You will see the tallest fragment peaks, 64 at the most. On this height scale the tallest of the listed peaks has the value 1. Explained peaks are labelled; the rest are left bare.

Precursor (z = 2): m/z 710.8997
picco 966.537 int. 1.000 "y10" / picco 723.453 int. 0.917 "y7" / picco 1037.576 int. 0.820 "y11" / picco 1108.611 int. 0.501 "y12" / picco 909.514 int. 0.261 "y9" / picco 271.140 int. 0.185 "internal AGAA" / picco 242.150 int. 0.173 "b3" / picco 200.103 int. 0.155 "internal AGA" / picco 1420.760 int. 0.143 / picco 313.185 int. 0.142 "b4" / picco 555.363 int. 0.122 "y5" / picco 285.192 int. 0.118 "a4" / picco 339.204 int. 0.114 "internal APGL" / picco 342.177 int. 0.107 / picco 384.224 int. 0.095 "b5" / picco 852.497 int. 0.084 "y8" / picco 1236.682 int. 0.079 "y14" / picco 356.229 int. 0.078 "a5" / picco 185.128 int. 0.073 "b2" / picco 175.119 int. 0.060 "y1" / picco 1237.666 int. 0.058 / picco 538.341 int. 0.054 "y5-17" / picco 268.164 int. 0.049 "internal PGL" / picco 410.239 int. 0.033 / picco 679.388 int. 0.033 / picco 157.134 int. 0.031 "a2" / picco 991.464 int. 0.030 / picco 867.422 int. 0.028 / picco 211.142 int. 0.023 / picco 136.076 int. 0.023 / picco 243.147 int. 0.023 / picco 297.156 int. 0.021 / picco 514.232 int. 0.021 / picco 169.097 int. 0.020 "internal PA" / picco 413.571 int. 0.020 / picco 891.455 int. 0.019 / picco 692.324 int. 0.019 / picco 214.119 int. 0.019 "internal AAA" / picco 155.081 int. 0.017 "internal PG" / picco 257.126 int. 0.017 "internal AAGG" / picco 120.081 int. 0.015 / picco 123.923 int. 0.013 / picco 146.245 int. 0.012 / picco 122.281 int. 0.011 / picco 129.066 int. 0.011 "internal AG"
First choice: LAGAAAGGEPAPGLLR
Confidence: 99%
Modifications: none | Mass error: +1.0 ppm | Share of listed intensity explained: 89% | Bond coverage: 10 of 15 | Protein: Focal adhesion kinase 1 isoform X1 (LOC113494203, A0A7E5VIU2) | Residues: 1053-1068 | Neutral mass: 1419.785 Da | Residues whose order the peaks leave open: L1-A2, P10-A11, P12-L15

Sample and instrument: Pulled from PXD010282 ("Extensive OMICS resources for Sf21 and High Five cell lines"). Species in the dataset: Spodoptera frugiperda and Trichoplusia ni. Experimental condition: strain: High Five; material: cells; extract: tryptic peptides, high pH reversed-phase prefractionated; method: MaxQuant Andromeda peak list, HCD FTMS. The digest was prepared with trypsin. The software merged each recognised isotope cluster into one peak at charge 1.